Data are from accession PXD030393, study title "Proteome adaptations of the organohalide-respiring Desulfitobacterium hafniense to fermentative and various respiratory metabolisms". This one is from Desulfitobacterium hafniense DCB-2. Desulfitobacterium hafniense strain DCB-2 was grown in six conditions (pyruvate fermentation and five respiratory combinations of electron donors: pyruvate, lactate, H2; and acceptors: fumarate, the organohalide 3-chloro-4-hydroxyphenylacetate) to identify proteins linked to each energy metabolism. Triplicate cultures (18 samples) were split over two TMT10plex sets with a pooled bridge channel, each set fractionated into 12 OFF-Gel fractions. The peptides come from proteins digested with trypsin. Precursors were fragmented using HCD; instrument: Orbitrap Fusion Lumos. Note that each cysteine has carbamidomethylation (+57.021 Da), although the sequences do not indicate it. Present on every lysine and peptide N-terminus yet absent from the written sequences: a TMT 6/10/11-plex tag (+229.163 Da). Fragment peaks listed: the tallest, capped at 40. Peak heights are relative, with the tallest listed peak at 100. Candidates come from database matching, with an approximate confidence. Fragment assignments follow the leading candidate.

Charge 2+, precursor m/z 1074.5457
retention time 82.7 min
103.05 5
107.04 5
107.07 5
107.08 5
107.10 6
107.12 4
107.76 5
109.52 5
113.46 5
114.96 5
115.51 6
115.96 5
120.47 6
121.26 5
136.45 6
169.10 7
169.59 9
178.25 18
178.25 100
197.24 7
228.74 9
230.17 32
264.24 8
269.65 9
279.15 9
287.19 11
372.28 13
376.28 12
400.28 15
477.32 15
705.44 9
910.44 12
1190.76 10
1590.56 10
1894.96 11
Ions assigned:
ion	m/z
y1 +K	376.28
y2 +T	477.32
y4 +ID	705.44
b1 +G	287.19
b2 +I	400.28
a2	372.28
cleaved tag	230.17
Top candidate: GIFSGM[+15.9949]M[+15.9949]GNASEIDTK
Probability correct: 0.90
Molecular formula: C85[13C]8H152N20[15N]2O31S2 | Precursor mass error: +5.8 ppm | Explained intensity: 27% | Bonds covered: 5 of 15 | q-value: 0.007 | Organism: Desulfitobacterium hafniense | Neutral mass: 2147.077 Da